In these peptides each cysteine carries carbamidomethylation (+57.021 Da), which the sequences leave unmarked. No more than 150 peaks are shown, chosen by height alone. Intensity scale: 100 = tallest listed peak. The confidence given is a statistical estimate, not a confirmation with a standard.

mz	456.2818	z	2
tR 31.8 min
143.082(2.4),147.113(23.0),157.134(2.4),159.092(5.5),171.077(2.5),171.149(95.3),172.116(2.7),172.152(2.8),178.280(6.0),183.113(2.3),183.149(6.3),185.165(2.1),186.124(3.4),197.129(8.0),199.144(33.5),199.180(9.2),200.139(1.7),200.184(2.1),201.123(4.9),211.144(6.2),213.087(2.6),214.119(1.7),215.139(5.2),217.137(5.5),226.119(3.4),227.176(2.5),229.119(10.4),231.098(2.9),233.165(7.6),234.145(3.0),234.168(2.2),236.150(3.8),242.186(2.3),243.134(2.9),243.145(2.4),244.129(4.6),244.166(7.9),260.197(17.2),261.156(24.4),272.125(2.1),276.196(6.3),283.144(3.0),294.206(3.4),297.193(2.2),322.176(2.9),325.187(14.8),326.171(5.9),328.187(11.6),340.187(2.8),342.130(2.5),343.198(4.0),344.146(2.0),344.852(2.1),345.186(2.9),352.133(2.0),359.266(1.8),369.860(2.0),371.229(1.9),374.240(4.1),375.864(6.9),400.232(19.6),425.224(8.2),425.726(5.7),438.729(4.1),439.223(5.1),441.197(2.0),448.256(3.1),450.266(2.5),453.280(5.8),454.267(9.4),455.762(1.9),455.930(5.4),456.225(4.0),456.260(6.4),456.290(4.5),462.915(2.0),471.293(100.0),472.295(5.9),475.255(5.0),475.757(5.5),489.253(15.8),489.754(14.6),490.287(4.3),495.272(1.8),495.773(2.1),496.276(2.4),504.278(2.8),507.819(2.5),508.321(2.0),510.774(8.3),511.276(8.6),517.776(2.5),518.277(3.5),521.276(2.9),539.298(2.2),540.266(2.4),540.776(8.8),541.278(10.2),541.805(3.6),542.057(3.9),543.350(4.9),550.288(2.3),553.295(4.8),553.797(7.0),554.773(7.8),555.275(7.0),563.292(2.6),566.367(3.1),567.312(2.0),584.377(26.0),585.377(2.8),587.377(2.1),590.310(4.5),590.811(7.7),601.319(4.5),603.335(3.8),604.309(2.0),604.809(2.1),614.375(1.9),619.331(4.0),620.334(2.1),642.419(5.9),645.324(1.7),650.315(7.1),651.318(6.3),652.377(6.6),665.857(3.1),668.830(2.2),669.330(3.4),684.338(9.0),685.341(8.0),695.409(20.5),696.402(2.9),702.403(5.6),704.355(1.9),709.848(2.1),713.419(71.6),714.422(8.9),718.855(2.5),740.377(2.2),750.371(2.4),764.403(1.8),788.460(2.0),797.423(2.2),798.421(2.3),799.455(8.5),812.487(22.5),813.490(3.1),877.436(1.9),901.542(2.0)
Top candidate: VVELPLNK
Estimated confidence: 99%
Runners-up: none found
Chemical formula: C42H74N10O12
Calculated mass: 910.5488 Da
Error: +0.3 ppm
Explained intensity: 51%
Bond coverage: 7 of 7
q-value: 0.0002
Protein match: U3 small nucleolar RNA-associated protein 14 homolog C (UTP14C, Q5TAP6)
Annotation:
mz,ion
147.113,y1
171.149,a2
172.152,a2 iso1
183.149,int. LP-CO
199.144,b2
201.123,int. VE-CO
211.144,int. LP
215.139,int. EL-CO
229.119,int. VE
236.150,y4++
243.134,int. EL
243.145,y2-H2O
244.129,y2-NH3
261.156,y2
322.176,int. ELP-H2O
325.187,int. PLN
328.187,b3
340.187,int. ELP
374.240,y3
453.280,y4-H2O
454.267,y4-NH3
471.293,y4
472.295,y4 iso1
584.377,y5
585.377,y5 iso1
695.409,y6-H2O
713.419,y6
714.422,y6 iso1
812.487,y7
813.490,y7 iso1

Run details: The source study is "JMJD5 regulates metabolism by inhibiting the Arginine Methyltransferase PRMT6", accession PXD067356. The study's record names Homo sapiens and Mus musculus. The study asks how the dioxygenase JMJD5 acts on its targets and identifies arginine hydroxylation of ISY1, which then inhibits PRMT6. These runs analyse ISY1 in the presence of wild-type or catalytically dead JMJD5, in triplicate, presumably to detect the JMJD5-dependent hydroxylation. Conditions of this sample: genotype: JMJD5 catalytically dead mutant. Peptides were generated by digestion with trypsin. The peptide ions were fragmented by HCD; the mass spectrometer was Orbitrap Fusion Lumos.